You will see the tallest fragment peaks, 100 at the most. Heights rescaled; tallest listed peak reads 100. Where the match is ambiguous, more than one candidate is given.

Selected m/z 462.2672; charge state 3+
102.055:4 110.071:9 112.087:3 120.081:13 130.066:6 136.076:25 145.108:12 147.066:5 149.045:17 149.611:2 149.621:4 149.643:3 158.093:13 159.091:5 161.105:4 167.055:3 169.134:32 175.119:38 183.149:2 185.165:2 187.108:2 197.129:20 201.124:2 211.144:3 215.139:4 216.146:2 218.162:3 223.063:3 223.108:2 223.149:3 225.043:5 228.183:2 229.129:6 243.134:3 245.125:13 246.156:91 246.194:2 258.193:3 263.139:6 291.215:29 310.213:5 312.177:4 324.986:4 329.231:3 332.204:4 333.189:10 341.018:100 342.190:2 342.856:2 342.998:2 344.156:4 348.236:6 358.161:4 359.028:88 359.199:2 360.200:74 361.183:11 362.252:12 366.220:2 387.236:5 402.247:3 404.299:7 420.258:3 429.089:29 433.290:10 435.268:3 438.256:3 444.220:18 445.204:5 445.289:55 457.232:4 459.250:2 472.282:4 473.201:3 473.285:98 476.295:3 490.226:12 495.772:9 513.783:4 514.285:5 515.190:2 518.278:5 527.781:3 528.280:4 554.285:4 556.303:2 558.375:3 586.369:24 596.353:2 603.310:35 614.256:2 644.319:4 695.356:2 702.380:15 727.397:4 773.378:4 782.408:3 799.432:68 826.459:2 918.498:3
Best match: (itraq4)-TNIIPVIEDAR 0.95; or (itraq4)-TNIIPVLEDAR 0.05
These differ only by I and L, which have the same mass.
Modified residues: an iTRAQ 4-plex tag on the N-terminus | Molecular formula: C58[13C]3H105N16[15N]O19 | Observed mass: 1383.780 Da | Order not fixed by the main ion series: D9-A10
Fragment matches for the first candidate: 473.285 [b3]; 246.156 [b1]; 360.200 [b2]; 799.432 [y7]; 445.289 [a3]; 175.119 [y1]; 603.310 [y5]; 169.134 [internal PV-28]; 586.369 [b4]; 197.129 [internal PV]; 702.380 [y6]; 158.093 [y1-17]; 145.108 [intact tag]; 490.226 [y4]; 361.183 [y3]; 229.129 [y2-17]; 310.213 [internal IPV]; 358.161 [internal IED]; 344.156 [y3-17]; 554.285 [internal PVIED]; 215.139 [internal IE-28]; 457.232 [internal VIED]; 102.055 [imm E]; 332.204 [a2]; 112.087 [imm R-17]; 558.375 [a4]; 243.134 [internal IE]; 782.408 [y7-17]; 473.201 [y4-17]; 218.162 [a1]; 211.144 [internal IP]; 342.190 [b2-18]; 183.149 [internal IP-28]

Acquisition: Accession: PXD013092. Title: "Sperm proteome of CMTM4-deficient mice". The material is from Mus musculus. Digestion protease: trypsin. The mass spectrometer used for acquisition was Q Exactive.